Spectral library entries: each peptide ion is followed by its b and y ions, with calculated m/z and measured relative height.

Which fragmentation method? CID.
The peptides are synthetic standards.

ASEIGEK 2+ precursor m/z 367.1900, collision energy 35
147.113 1428 (y(1)); 159.076 3564 (b(2)); 276.155 587 (y(2)); 288.119 2952 (b(3)); 288.155 2952 (y(5)(2+))
331.671 1552 (y(6)(2+)); 333.177 3364 (y(3)); 401.203 1155 (b(4)); 446.261 3733 (y(4)); 458.225 3840 (b(5))
575.304 10000 (y(5)); 587.267 953 (b(6)); 662.336 2413 (y(6))

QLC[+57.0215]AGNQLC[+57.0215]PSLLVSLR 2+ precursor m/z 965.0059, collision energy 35
288.203 86 (y(2)); 375.235 1814 (y(3)); 402.181 264 (b(3)); 473.218 179 (b(4)); 474.303 1065 (y(4))
530.239 123 (b(5)); 579.339 13 (y(10)(2+)); 587.388 1859 (y(5)); 643.368 103 (y(11)(2+)); 644.282 480 (b(6))
700.390 526 (y(12)(2+)); 700.472 526 (y(6)); 728.901 89 (y(13)(2+)); 764.419 190 (y(14)(2+)); 772.341 250 (b(7))
787.504 415 (y(7)); 844.435 2064 (y(15)(2+)); 884.556 10000 (y(8)); 885.425 4707 (b(8)); 900.977 176 (y(16)(2+))
1044.587 6465 (y(9)); 1045.455 3726 (b(9)); 1142.508 27 (b(10)); 1157.671 2686 (y(10)); 1229.540 142 (b(11))
1285.730 1185 (y(11)); 1342.624 567 (b(12)); 1399.773 383 (y(12)); 1455.708 417 (b(13)); 1456.794 1160 (y(13))
1527.831 633 (y(14)); 1554.777 1063 (b(14)); 1641.809 91 (b(15)); 1687.862 227 (y(15)); 1754.893 236 (b(16))
1800.946 4 (y(16))

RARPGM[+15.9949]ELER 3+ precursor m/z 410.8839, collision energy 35
175.119 4897 (y(1)); 192.627 259 (b(3)(2+)); 209.126 130 (y(3)(2+)); 228.146 432 (b(2)); 241.153 82 (b(4)(2+))
269.664 183 (b(5)(2+)); 304.162 601 (y(2)); 343.182 523 (b(6)(2+)); 347.165 364 (y(5)(2+)); 375.676 2800 (y(6)(2+))
384.247 5220 (b(3)); 417.246 690 (y(3)); 424.203 460 (y(7)(2+)); 464.245 1083 (b(8)(2+)); 481.299 639 (b(4))
502.253 1997 (y(8)(2+)); 528.766 10000 (b(9)(2+)); 537.772 1284 (y(9)(2+)); 538.321 1025 (b(5)); 546.288 759 (y(4))
685.356 111 (b(6)); 693.324 168 (y(5)); 750.345 43 (y(6)); 847.398 166 (y(7)); 1056.526 22 (b(9))

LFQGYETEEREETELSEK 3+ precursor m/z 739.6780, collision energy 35
261.160 601 (b(2)); 276.155 161 (y(2)); 303.161 5 (y(5)(2+)); 353.685 29 (y(6)(2+)); 363.187 85 (y(3))
389.218 386 (b(3)); 418.206 49 (y(7)(2+)); 446.240 148 (b(4)); 476.271 106 (y(4)); 560.778 262 (y(9)(2+))
605.314 301 (y(5)); 609.303 227 (b(5)); 625.299 622 (y(10)(2+)); 627.293 171 (b(10)(2+)); 689.820 592 (y(11)(2+))
691.815 192 (b(11)(2+)); 706.362 331 (y(6)); 756.336 86 (b(12)(2+)); 804.865 1356 (y(13)(2+)); 806.860 78 (b(13)(2+))
835.404 114 (y(7)); 839.393 69 (b(7)); 871.381 42 (b(14)(2+)); 886.397 1360 (y(14)(2+)); 914.908 8809 (y(15)(2+))
964.447 112 (y(8)); 968.436 77 (b(8)); 971.439 1417 (b(16)(2+)); 978.937 10000 (y(16)(2+)); 1035.961 185 (b(17)(2+))
1052.471 1046 (y(17)(2+)); 1097.479 32 (b(9)); 1120.548 8 (y(9)); 1249.591 27 (y(10)); 1253.580 15 (b(10))
1378.633 6 (y(11)); 1382.622 3 (b(11)); 1479.681 4 (y(12))

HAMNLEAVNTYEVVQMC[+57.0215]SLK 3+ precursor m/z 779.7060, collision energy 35
254.133 117 (y(4)(2+)); 260.197 457 (y(2)); 284.139 490 (b(5)(2+)); 340.144 573 (b(3)); 347.229 3208 (y(3))
348.660 865 (b(6)(2+)); 384.179 527 (b(7)(2+)); 433.217 804 (y(7)(2+)); 454.187 4058 (b(4)); 482.751 372 (y(8)(2+))
507.260 5903 (y(4)); 541.258 4102 (b(10)(2+)); 547.273 739 (y(9)(2+)); 567.271 1146 (b(5)); 628.804 1637 (y(10)(2+))
638.300 6538 (y(5)); 679.328 4951 (y(11)(2+)); 687.311 8521 (b(12)(2+)); 696.313 2271 (b(6)); 736.846 10000 (b(13)(2+))
766.359 9531 (y(6)); 767.350 8438 (b(7)); 785.884 1685 (y(13)(2+)); 786.380 1685 (b(14)(2+)); 850.409 4290 (b(15)(2+))
865.427 7593 (y(7)); 866.419 7485 (b(8)); 885.924 795 (y(15)(2+)); 915.929 9565 (b(16)(2+)); 942.466 989 (y(16)(2+))
964.495 4131 (y(8)); 980.462 1932 (b(9)); 995.945 9482 (b(17)(2+)); 999.487 934 (y(17)(2+)); 1039.461 1481 (b(18)(2+))
1081.510 1323 (b(10)); 1093.538 3005 (y(9)); 1096.003 2981 (b(19)(2+)); 1100.526 590 (y(19)(2+)); 1244.573 535 (b(11))
1256.601 989 (y(10)); 1357.649 330 (y(11)); 1373.615 1143 (b(12)); 1471.692 189 (y(12)); 1472.684 1083 (b(13))
1571.752 507 (b(14)); 1699.811 93 (b(15))

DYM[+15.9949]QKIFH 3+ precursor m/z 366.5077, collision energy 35
152.076 15 (y(2)(2+)); 156.077 827 (y(1)); 208.618 119 (y(3)(2+)); 272.666 451 (y(4)(2+)); 279.098 800 (b(2))
303.145 676 (y(2)); 336.695 849 (y(5)(2+)); 398.189 114 (b(6)(2+)); 410.213 10000 (y(6)(2+)); 416.229 978 (y(3))
426.133 140 (b(3)); 491.744 906 (y(7)(2+)); 544.324 50 (y(4)); 554.192 56 (b(4)); 672.383 16 (y(5))
682.286 61 (b(5)); 795.371 24 (b(6)); 819.418 2 (y(6))

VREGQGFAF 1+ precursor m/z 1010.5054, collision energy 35
384.192 74 (y(3)); 385.219 2395 (b(3)); 441.213 203 (y(4)); 442.241 1820 (b(4)); 569.272 455 (y(5))
570.299 1849 (b(5)); 626.293 581 (y(6)); 627.321 2277 (b(6)); 755.336 1031 (y(7)); 774.389 3833 (b(7))
845.426 10000 (b(8)); 911.437 1272 (y(8))